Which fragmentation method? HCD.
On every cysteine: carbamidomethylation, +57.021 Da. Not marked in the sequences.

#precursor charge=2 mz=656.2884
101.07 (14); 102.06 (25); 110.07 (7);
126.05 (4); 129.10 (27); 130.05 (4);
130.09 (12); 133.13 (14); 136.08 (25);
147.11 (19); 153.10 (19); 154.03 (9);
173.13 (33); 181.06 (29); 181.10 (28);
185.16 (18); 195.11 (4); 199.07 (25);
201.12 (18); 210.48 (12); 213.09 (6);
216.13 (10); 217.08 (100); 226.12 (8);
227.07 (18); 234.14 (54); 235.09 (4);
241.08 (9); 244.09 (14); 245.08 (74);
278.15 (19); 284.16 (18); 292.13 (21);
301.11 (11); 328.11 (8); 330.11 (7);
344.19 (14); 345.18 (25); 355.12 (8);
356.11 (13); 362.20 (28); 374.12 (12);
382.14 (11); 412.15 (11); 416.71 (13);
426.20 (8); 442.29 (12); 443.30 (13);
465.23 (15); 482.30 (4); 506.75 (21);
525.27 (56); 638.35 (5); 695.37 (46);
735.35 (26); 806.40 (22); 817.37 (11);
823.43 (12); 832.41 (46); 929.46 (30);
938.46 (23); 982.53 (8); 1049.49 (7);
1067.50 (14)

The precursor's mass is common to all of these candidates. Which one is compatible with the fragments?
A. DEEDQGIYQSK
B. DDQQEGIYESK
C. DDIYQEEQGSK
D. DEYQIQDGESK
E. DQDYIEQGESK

A = DEEDQGIYQSK.

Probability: 0.99
Interpreted peaks:
| m/z | ion |
|---|---|
| 101.07 | immonium Q |
| 102.06 | immonium E |
| 129.10 | y1-H2O |
| 130.09 | y1-NH3 |
| 136.08 | immonium Y |
| 147.11 | y1 |
| 216.13 | y2-H2O |
| 217.08 | a2 |
| 227.07 | b2-H2O |
| 234.14 | y2 |
| 244.09 | internal DQ |
| 245.08 | b2 |
| 292.13 | internal YQ |
| 301.11 | internal DQG |
| 344.19 | y3-H2O |
| 345.18 | y3-NH3 |
| 356.11 | b3-H2O |
| 362.20 | y3 |
| 374.12 | b3 |
| 525.27 | y4 |
| 638.35 | y5 |
| 695.37 | y6 |
| 806.40 | y7-NH3 |
| 823.43 | y7 |
| 938.46 | y8 |
| 1049.49 | y9-H2O |
| 1067.50 | y9 |